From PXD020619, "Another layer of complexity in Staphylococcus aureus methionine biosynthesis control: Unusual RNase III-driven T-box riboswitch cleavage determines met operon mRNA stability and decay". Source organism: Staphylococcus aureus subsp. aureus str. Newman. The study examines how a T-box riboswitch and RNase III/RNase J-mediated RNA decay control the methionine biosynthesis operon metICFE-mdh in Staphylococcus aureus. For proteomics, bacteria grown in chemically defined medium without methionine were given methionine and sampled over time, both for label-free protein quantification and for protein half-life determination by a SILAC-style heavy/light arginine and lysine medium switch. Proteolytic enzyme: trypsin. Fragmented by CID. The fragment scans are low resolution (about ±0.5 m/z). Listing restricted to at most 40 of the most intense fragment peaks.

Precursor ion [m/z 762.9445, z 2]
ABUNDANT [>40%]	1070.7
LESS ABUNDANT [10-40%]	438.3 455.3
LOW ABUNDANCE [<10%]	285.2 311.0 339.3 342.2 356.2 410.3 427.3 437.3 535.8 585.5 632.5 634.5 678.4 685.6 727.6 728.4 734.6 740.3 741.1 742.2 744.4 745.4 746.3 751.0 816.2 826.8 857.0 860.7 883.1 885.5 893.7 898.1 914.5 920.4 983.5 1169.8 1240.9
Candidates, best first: unidentified
Observed mass: 1523.874 Da